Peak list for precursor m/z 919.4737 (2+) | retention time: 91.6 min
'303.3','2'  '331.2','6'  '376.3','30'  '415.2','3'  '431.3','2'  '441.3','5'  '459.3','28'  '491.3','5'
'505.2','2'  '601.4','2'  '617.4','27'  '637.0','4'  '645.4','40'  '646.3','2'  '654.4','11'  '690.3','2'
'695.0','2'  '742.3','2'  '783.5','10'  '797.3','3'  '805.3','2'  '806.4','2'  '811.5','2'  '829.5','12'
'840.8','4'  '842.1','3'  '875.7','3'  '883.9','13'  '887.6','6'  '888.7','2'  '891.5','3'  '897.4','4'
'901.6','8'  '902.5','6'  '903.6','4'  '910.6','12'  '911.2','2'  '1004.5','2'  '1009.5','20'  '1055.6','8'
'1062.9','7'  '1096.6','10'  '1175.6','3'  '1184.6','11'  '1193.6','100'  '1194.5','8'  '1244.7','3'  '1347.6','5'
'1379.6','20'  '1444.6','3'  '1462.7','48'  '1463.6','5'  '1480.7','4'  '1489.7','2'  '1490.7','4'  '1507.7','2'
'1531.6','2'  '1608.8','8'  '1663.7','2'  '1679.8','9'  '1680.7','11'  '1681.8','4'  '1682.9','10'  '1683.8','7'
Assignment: (tmt)-TQWPSPEEYDK(tmt) (secure)
Monoisotopic mass: 1836.9300 Da
Error: +1.6 ppm
Intensity explained: 75%
Protein match: Zinc fingers and homeoboxes protein 1 (ZHX1, Q9UKY1)
Residues: 682-692
Taxon: Homo sapiens
Explained peaks:
1193.6: y8+
1462.7: b10+
645.4: b3+
376.3: y1+
459.3: b2+
617.4: a3+
1379.6: y9+
1009.5: y6+
829.5: b5+
910.6: parent-H2O++
654.4: y3+
1184.6: b8+
1096.6: y7+
783.5: y4+
1194.5: y8+ 13C
1055.6: b7+
331.2: b1+
491.3: y2+
441.3: b2-H2O+
1463.6: b10+ 13C
1347.6: b9+
1490.7: y10-NH3+
1175.6: y8-H2O+
1444.6: b10-H2O+
431.3: a2+
1507.7: y10+
811.5: b5-H2O+
690.3: y9++
742.3: b4+
303.3: a1+
646.3: b3+ 13C
1489.7: y10-H2O+

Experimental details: The material is from Homo sapiens. Experimental condition: run type: fraction series; strain: Jurkat; material: cells; health: T-cell acute lymphoblastic leukemia cell line; time: 4 hours; tmt channels: vehicle (DMSO) x3, ALV1 1 µM, ALV2 1 µM; fraction: 7. enzyme=trypsin. Instrument used: Orbitrap Fusion Lumos. Fragmentation used: CID. The fragment scans are low resolution (about ±0.5 m/z).